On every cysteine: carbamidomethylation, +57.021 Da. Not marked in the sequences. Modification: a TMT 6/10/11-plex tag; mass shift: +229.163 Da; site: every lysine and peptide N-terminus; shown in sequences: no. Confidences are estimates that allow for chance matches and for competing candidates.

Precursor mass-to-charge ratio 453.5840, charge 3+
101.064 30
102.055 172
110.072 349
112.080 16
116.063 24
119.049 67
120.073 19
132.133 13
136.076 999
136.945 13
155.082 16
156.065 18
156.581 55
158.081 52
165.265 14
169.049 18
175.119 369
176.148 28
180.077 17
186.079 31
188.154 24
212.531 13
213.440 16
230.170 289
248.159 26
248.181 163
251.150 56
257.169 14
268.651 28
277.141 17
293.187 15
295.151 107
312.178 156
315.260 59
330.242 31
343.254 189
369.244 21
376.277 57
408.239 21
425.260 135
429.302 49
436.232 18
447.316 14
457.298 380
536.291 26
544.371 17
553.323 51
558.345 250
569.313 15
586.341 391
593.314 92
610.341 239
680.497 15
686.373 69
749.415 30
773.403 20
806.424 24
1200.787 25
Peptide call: INEYGQIHR (confident)
Mods: only the fixed ones; Theoretical neutral mass: 1357.7305 Da; Precursor mass error: -0.3 ppm; Intensity explained: 82%; Bonds covered: 8 of 8; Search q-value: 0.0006; Protein: Matrilin-3 (MATN3, O15232); Residues: 478-486; Protein's organism: Homo sapiens; Precursor neutral mass: 1357.730 Da; Stretches of unproven order: none
Annotation:
175.119 → y1
312.178 → y2
425.260 → y3
553.323 → y4
610.341 → y5
773.403 → y6
343.254 → b1
457.298 → b2
586.341 → b3
806.424 → b5
295.151 → y2-NH3
408.239 → y3-NH3
536.291 → y4-NH3
268.651 → y4-NH3++
593.314 → y5-NH3
569.313 → b3-NH3
315.260 → a1
429.302 → a2
558.345 → a3
251.150 → internal IH
436.232 → internal GQIH
102.055 → Imm-E
110.072 → Imm-H
136.076 → Imm-Y
230.170 → whole tag

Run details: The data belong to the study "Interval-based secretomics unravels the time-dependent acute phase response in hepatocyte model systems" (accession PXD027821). Derived from Homo sapiens. Recorded for this sample: material: secretome (cell culture supernatant). The protein sample was treated with trypsin for digestion. Acquisition was done on Q Exactive.